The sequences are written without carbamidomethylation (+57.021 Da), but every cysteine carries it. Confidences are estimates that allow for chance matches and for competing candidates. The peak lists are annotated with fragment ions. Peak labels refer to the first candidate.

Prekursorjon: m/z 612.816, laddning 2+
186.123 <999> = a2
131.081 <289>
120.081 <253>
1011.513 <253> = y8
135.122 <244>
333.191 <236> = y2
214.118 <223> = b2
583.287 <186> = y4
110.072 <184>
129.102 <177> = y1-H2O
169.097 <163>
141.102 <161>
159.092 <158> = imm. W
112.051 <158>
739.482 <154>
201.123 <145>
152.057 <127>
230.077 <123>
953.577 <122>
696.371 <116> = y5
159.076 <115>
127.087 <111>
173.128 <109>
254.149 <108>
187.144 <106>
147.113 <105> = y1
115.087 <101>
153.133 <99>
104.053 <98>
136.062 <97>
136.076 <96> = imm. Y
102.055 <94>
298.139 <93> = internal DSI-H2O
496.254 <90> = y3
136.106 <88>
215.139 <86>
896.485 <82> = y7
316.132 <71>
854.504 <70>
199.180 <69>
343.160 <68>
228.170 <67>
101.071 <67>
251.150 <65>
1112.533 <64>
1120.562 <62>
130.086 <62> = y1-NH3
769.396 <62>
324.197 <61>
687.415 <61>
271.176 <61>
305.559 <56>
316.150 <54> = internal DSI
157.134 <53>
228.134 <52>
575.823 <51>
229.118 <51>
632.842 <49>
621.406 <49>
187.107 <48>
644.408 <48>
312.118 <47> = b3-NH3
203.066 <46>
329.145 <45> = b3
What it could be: {"NVDSIISYWK": "99%"}
Modified residues: none
Monoisotopic mass: 1223.6186 Da
Intensity explained: 39%
Measured neutral mass: 1223.617 Da

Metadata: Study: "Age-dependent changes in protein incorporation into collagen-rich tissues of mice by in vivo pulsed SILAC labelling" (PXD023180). The sample analysed here came from Mus musculus. Recorded for this sample: treatment: pulsed SILAC heavy lysine diet. The protease here was trypsin. Tandem mass spectra were obtained by HCD.